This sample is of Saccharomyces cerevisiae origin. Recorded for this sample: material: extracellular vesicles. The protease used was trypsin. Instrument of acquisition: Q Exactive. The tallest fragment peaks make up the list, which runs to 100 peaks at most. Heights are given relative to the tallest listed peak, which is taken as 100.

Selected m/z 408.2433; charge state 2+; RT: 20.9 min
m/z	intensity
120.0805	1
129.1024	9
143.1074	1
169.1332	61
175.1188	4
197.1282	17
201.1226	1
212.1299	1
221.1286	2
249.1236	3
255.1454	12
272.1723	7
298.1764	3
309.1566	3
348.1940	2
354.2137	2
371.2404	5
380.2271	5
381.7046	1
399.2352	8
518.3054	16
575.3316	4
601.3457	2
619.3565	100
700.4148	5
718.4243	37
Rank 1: PVTFVPR - 99%
Calculated monoisotopic mass: 814.4701 Da; Cleavages seen: 6 of 6; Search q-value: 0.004; Neutral mass: 814.472 Da; Residues whose order the peaks leave open: none
What each peak is:
mz,ion
120.0805,immonium F
169.1332,a2
175.1188,y1
197.1282,b2
201.1226,VT internal
221.1286,TF-CO internal
249.1236,TF internal
255.1454,y2-NH3
272.1723,y2
298.1764,b3
348.1940,VTF internal
354.2137,y3-NH3
371.2404,y3
399.2352,precursor-H2O++
518.3054,y4
601.3457,y5-H2O
619.3565,y5
700.4148,y6-H2O
718.4243,y6